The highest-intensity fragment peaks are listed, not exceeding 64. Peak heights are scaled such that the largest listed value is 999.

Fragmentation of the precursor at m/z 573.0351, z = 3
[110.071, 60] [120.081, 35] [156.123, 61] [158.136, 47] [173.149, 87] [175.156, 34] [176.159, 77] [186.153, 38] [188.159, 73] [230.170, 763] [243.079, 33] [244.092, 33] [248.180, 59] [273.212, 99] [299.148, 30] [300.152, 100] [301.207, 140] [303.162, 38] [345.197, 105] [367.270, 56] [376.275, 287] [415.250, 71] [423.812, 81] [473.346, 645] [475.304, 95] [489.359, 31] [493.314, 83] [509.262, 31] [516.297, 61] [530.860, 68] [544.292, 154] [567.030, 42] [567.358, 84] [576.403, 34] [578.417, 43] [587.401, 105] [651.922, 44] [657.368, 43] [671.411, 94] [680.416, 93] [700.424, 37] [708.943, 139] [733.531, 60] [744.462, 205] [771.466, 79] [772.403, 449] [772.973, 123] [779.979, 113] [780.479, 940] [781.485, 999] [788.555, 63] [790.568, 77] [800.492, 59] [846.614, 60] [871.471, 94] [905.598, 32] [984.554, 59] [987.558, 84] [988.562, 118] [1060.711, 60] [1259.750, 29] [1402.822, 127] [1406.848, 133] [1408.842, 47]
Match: [TMT6plex]-ANELDVLK[TMT6plex]K[TMT6plex] - very high, 99%
Elemental formula: C69[13C]12H140N15[15N]3O21; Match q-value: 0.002; Organism: Plasmodium falciparum
Fragment annotation:
y1	376.275
y2	733.531
y2^2	367.270
y3	846.614
y3^2	423.812
y4^2	473.346
y5	1060.711
y5^2	530.860
y6^2	587.401
y7^2	651.922
y8^2	708.943
b1	301.207
b2	415.250
b3	544.292
b5	772.403
b6	871.471
b7	984.554
b8^2	671.411
y8-NH3^2	700.424
a1	273.212
a3	516.297
parent-H2O^3	567.030
parent-NH3^3	567.358
intact tag	230.170

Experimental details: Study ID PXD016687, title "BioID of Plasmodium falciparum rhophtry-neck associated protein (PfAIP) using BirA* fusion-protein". Material from Plasmodium falciparum was analysed. Sample conditions: material: schizont-infected erythrocytes; genotype: PfAIP-2xFKBP-GFP with mCherry-FRB-BirA* ligase; extract: streptavidin enrichment of biotinylated proteins; method: TMT labelling, nanoLC-MS/MS Q Exactive Plus, positive DDA; mixed samples: rapalog-treated and untreated. Proteins were digested with trypsin.